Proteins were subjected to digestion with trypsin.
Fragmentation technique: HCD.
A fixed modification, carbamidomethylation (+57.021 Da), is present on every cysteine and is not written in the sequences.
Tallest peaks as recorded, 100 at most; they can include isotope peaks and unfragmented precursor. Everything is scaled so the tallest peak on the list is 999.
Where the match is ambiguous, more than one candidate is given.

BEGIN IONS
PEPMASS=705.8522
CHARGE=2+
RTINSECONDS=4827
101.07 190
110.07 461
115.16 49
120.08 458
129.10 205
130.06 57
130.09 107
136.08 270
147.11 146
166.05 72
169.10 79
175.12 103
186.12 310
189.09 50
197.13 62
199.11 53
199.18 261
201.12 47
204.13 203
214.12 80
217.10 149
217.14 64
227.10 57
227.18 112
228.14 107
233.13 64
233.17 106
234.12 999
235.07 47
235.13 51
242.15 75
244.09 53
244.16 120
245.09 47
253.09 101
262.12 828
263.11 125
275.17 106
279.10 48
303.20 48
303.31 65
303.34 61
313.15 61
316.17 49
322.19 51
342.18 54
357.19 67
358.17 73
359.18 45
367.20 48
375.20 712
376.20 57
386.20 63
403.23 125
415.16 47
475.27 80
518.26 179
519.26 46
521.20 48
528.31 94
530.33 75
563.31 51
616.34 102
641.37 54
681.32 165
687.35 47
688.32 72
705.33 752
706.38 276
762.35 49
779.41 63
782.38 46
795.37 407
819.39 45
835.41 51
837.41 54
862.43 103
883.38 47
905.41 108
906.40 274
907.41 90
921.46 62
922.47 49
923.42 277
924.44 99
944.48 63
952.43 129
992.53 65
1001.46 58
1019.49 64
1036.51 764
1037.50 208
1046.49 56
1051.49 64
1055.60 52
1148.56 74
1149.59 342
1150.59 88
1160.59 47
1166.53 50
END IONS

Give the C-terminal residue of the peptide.
Residue: lysine (K).

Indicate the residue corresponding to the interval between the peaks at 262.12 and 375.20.
The distance between the peaks is 113.08, which fits the residue mass of leucine or isoleucine (L/I), 113.08.

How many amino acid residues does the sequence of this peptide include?
The peptide has 12 residues.

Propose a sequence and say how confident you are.
NFILQNYDQAGK
Certainty: 0.99

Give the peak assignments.
101.07,immonium Q
120.08,immonium F
129.10,y1-H2O
130.09,y1-NH3
136.08,immonium Y
147.11,y1
186.12,y2-H2O
199.18,internal IL-CO
204.13,y2
227.18,internal IL
234.12,a2
235.13,a2 13C
242.15,internal LQ
244.09,internal DQ
245.09,b2-NH3
262.12,b2
275.17,y3
279.10,internal YD
357.19,b3-H2O
358.17,b3-NH3
375.20,b3
376.20,b3 13C
386.20,y4-NH3
403.23,y4
518.26,y5
519.26,y5 13C
521.20,internal QNYD
616.34,b5
681.32,y6
795.37,y7
905.41,y8-H2O
906.40,y8-NH3
923.42,y8
1036.51,y9
1037.50,y9 13C
1149.59,y10
1150.59,y10 13C

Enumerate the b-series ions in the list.
b2, b3 and b5.